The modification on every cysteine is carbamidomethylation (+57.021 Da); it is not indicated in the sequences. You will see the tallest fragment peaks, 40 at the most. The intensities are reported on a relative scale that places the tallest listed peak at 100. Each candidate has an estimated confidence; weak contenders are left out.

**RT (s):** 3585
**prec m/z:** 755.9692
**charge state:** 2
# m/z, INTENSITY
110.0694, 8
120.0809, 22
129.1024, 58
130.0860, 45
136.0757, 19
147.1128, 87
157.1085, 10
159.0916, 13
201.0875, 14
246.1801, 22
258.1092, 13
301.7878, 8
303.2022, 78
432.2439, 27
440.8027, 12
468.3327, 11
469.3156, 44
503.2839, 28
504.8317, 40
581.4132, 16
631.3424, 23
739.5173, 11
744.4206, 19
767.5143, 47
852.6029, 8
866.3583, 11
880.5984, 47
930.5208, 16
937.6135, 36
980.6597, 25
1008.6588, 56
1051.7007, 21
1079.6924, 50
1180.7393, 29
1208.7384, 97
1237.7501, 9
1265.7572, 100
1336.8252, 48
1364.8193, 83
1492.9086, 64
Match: RVIVLSVLGAAEGVK, firm
Modified residues: none
Mass error: -0.3 ppm
Intensity explained: 89%
Bond coverage: 10 of 14
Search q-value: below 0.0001
Protein: uracil phosphoribosyltransferase (SMACR_00078, A0A8S8ZHV5)
Residues: 169-183
Organism: Sordaria macrospora
Observed mass: 1509.924 Da
Order not fixed by the main ion series: R1-V4, S6-V7
Explained peaks:
1265.76 b13
1208.74 b12
147.11 y1
1364.82 b14
303.20 y3
129.10 y1-H2O
1008.66 b10
1079.69 b11
1336.83 y14-H2O
767.51 b7
880.60 b8
130.09 y1-NH3
469.32 b9 2+
504.83 b10 2+
937.61 b9
1180.74 a12
503.28 y5
432.24 y4
980.66 a10
631.34 y7
246.18 y2
1051.70 a11
744.42 y8
930.52 y10
581.41 b5
201.09 AE internal
258.11 AEG internal
440.80 b8 2+
468.33 b4
739.52 a7
1237.75 y13-H2O
852.60 a8

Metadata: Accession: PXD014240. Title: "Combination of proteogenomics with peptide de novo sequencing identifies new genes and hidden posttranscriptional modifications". Material from Sordaria macrospora was analysed. Sample conditions: strain: R19027 (wild type); genotype: wild type; genome: PRJNA391581; material: mycelium; time: 7 days; medium: BMM liquid medium; method: trypsin digestion, pH 8. The protease used was trypsin.